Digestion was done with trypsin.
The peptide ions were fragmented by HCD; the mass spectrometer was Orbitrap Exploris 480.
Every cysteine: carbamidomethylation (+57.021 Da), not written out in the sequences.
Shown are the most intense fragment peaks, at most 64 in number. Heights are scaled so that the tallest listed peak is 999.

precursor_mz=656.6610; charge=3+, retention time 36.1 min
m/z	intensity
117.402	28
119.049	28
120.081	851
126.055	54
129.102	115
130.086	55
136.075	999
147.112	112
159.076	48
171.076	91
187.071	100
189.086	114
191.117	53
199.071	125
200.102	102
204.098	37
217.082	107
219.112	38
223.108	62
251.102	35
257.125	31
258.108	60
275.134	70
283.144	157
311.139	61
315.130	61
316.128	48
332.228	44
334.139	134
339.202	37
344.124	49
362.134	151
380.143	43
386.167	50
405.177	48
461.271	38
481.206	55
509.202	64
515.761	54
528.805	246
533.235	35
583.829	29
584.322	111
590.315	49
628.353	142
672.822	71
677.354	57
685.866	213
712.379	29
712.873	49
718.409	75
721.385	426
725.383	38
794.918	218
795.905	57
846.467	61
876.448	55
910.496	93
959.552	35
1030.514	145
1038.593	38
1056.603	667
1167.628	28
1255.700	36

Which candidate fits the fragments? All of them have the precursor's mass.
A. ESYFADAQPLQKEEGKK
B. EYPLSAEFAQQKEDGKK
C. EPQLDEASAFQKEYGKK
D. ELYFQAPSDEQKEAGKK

A; ESYFADAQPLQKEEGKK. Per candidate, the matched b and y ions number 17 for A, 2 for B, 3 for C and 2 for D.

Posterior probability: 99%
Identified fragments:
  147.112 y1
  332.228 y3
  461.271 y4
  590.315 y5
  718.409 y6
  846.467 y7
  959.552 y8
  1056.603 y9
  528.805 y9++
  1255.700 y11
  628.353 y11++
  685.866 y12++
  721.385 y13++
  794.918 y14++
  876.448 y15++
  217.082 b2
  380.143 b3
  129.102 y1-H2O
  130.086 y1-NH3
  1038.593 y9-H2O
  1167.628 y10-NH3
  583.829 y10-H2O++
  584.322 y10-NH3++
  677.354 y12-NH3++
  712.379 y13-H2O++
  712.873 y13-NH3++
  199.071 b2-H2O
  362.134 b3-H2O
  509.202 b4-H2O
  189.086 a2
  159.076 internal AD-CO
  187.071 internal AD
  191.117 internal FA-CO
  200.102 internal AQ
  219.112 internal FA
  223.108 internal SY-CO
  251.102 internal SY
  258.108 internal ADA
  283.144 internal YF-CO
  311.139 internal YF
  315.130 internal DAQ
  334.139 internal FAD
  339.202 internal QPL
  386.167 internal ADAQ
  405.177 internal FADA
  725.383 internal PLQKEE
  120.081 immonium F
  136.075 immonium Y